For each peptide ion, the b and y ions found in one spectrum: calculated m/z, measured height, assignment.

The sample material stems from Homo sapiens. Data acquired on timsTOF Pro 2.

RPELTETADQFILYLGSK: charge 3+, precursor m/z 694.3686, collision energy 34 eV
254.161 12 b2
291.166 24 y3
299.171 25 b5²⁺
363.693 20 b6²⁺
383.204 16 b3
397.245 11 y7²⁺
404.250 17 y4
414.217 31 b7²⁺
449.735 25 b8²⁺
496.288 31 b4
507.249 51 b9²⁺
534.808 11 y9²⁺
567.314 50 y5
571.278 19 b10²⁺
597.336 11 b5
644.812 27 b11²⁺
680.398 100 y6
726.378 32 b6
793.409 12 y14²⁺
793.482 38 y7
827.426 5 b7
898.463 17 b8
940.550 23 y8
1013.490 15 b9
1068.609 17 y9
1141.548 11 b10
1183.636 17 y10
1254.673 15 y11
1288.617 5 b11

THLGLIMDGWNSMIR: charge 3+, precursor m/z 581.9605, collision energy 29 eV
288.203 11 y2
352.198 44 b3
409.219 58 b4
419.243 25 y3
506.276 82 y4
522.303 100 b5
620.318 71 y5
635.388 68 b6
663.319 47 b12²⁺
766.428 28 b7
806.398 29 y6
863.419 13 y7
881.455 10 b8
938.476 10 b9
978.446 71 y8
1109.487 12 y9
1124.556 13 b10

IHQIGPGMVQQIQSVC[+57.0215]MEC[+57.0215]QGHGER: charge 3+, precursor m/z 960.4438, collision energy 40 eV
251.150 34 b2
361.183 41 y3
379.209 71 b3
417.718 38 b8²⁺
467.252 50 b9²⁺
486.701 32 y8²⁺
492.293 100 b4
498.242 37 y4
549.314 56 b5
552.221 8 y9²⁺
555.263 17 y5
595.311 20 b11²⁺
632.237 9 y10²⁺
646.367 17 b6
651.853 34 b12²⁺
725.287 11 y12²⁺
789.316 29 y13²⁺
808.932 18 b15²⁺
834.429 31 b8
843.353 18 y7
845.858 8 y14²⁺
888.948 18 b16²⁺
909.888 41 y15²⁺
933.497 37 b9
954.468 8 b17²⁺
973.917 28 y16²⁺
1023.451 18 y17²⁺
1061.556 28 b10
1099.005 39 b19²⁺
1103.436 16 y9
1166.009 47 y20²⁺
1189.615 8 b11
1194.519 32 y21²⁺
1251.061 45 y22²⁺
1263.466 18 y10
1315.091 34 y23²⁺
1362.535 20 y11
1449.567 19 y12
1577.625 8 y13

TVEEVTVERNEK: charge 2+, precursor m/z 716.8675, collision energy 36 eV
276.155 37 y2
330.166 22 b3
390.198 23 y3
459.209 65 b4
546.299 24 y4
558.277 23 b5
659.325 50 b6
675.342 17 y5
774.410 40 y6
875.458 38 y7
974.527 20 y8
1103.569 100 y9
1232.612 26 y10
1286.622 27 b11

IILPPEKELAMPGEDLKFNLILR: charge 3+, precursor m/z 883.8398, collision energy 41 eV
227.175 19 b2
340.259 41 b3
437.312 41 b4
452.292 55 y7²⁺
460.776 39 b8²⁺
508.834 59 y8²⁺
566.348 22 y9²⁺
628.414 62 y5
630.869 42 y10²⁺
663.408 59 b6
707.906 16 y12²⁺
773.427 16 y13²⁺
775.482 35 y6
903.577 90 y7
920.545 17 b8
1011.553 91 b18²⁺
1016.661 54 y8
1033.629 36 b9
1104.666 14 b10
1107.104 14 y19²⁺
1155.630 100 y20²⁺
1212.172 75 y21²⁺
1235.707 72 b11
1414.805 17 y12
1616.883 46 y14

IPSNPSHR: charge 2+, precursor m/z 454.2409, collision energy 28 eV
298.176 18 b3
312.178 33 y2
399.210 34 y3
412.219 30 b4
496.263 49 y4
610.306 100 y5
697.338 12 y6
794.390 11 y7

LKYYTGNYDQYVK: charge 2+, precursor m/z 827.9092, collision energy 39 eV
405.250 22 b3
409.245 65 y3
537.303 41 y4
652.330 100 y5
929.436 20 y7
986.458 39 y8
1087.505 39 y9
1118.515 69 b9
1250.569 20 y10
1409.637 46 b11
1413.632 44 y11

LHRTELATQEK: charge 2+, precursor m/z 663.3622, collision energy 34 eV
251.150 100 b2
404.214 29 y3
407.251 13 b3
505.262 33 y4
576.299 58 y5
637.342 36 b5
689.383 43 y6
750.426 36 b6
821.463 55 b7
919.473 68 y8
922.510 62 b8
1050.569 49 b9
1075.574 30 y9
1179.612 46 b10

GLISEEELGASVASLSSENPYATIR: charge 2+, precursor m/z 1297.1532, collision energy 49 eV
288.203 73 y2
389.251 40 y3
460.288 15 y4
720.404 64 y6
758.357 100 b7
834.447 27 y7
871.441 51 b8
928.462 80 b9
999.499 77 b10
1050.521 54 y9
1086.531 27 b11
1137.553 84 y10
1185.600 12 b12
1250.638 29 y11
1256.637 12 b13
1337.670 12 y12
1343.669 31 b14
1408.707 29 y13
1456.753 95 b15
1507.775 14 y14
1543.785 65 b16
1594.807 31 y15

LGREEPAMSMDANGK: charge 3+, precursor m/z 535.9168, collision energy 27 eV
293.153 66 b5²⁺
318.177 18 y3
341.680 92 b6²⁺
377.198 89 b7²⁺
389.214 46 y4
427.181 11 y8²⁺
442.718 68 b8²⁺
486.234 40 b9²⁺
504.241 46 y5
585.299 86 b5
609.268 58 b11²⁺
635.282 59 y6
682.352 19 b6
722.314 100 y7
753.389 74 b7
853.354 43 y8
884.429 8 b8

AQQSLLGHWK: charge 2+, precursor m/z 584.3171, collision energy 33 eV
328.162 30 b3
333.192 8 y2
470.251 33 y3
527.273 100 y4
528.278 17 b5
640.357 44 y5
641.362 32 b6
753.441 34 y6
835.442 8 b8
840.473 55 y7
968.531 16 y8

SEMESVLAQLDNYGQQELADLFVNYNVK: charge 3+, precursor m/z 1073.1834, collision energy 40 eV
360.224 36 y3
637.330 100 y5
663.265 74 b6
736.399 50 y6
776.349 59 b7
847.387 25 b8
883.467 42 y7
996.551 65 y8
1111.578 67 y9
1182.615 14 y10
1186.082 11 y20²⁺
1221.600 53 y21²⁺
1317.599 13 b12
1424.742 11 y12
1537.684 25 b14
1552.801 24 y13

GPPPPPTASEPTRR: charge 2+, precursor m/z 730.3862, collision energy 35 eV
252.134 21 b3
349.187 90 b4
529.320 50 y4
715.377 100 b8
931.452 18 b10
1111.585 48 y10
1208.638 18 y11
1285.654 44 b13
1305.691 42 y12